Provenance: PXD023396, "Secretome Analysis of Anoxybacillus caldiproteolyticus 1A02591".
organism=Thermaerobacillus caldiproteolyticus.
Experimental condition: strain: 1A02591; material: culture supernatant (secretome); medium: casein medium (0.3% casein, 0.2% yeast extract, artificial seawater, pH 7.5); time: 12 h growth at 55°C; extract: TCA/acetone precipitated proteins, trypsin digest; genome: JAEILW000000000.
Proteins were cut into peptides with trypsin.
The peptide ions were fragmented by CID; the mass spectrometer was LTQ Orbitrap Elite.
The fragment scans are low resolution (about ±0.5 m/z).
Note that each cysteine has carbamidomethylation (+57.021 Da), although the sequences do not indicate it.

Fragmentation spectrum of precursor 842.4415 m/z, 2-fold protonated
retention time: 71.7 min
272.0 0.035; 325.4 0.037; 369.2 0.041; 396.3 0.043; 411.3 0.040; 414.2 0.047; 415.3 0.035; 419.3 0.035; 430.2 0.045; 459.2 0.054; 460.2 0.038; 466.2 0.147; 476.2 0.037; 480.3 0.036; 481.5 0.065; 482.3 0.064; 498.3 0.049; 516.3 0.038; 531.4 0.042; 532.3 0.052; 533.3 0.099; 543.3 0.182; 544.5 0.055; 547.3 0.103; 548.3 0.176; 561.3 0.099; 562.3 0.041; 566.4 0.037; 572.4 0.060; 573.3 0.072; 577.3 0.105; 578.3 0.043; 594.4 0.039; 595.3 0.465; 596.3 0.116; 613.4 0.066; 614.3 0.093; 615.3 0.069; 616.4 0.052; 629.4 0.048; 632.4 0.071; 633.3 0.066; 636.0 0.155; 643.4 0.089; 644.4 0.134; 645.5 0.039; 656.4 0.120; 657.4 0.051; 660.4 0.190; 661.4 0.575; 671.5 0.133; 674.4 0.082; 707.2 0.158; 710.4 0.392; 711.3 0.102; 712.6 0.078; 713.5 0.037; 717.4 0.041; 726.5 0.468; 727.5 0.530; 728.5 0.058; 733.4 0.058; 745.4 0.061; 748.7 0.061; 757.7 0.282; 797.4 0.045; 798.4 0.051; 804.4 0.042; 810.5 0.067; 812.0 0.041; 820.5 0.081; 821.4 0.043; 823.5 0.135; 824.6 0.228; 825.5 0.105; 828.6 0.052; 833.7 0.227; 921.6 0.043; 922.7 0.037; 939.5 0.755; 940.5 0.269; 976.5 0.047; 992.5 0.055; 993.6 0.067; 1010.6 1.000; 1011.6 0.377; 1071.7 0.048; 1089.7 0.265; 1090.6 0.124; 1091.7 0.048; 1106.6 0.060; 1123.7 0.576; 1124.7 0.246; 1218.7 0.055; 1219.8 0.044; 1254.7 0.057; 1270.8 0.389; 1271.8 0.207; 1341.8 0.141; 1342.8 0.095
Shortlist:
1. GLTAAFLATKDEQYR - 99%
Mods: none | Formula: C75H118N20O24 | Error: +3.4 ppm | Intensity explained: 66% | Backbone bonds with an ion: 10 of 14 | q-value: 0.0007 | Precursor neutral mass: 1682.868 Da | Residues the ladder does not order: G1-L2, T9-K10, Q13-R15
Peak identities:
325.4 b4-H2O
396.3 b5-H2O
414.2 b5
466.2 y3
533.3 a6
543.3 b6-H2O
544.5 b6-H2O 13C
561.3 b6
562.3 b6 13C
577.3 y4-H2O
595.3 y4
596.3 y4 13C
636.0 y10^2
656.4 b7-H2O
657.4 b7-H2O 13C
671.5 y11^2
674.4 b7
707.2 y12^2
710.4 y5
711.3 y5 13C
727.5 b8-H2O
728.5 b8-H2O 13C
745.4 b8
757.7 y13^2
820.5 y6-H2O
828.6 b9-H2O
833.7 precursor-H2O^2
939.5 y7
940.5 y7 13C
992.5 y8-H2O
993.6 y8-NH3
1010.6 y8
1011.6 y8 13C
1071.7 b11-H2O
1089.7 b11
1090.6 b11 13C
1106.6 y9-NH3
1123.7 y9
1124.7 y9 13C
1218.7 b12
1219.8 b12 13C
1270.8 y10
1271.8 y10 13C
1341.8 y11
1342.8 y11 13C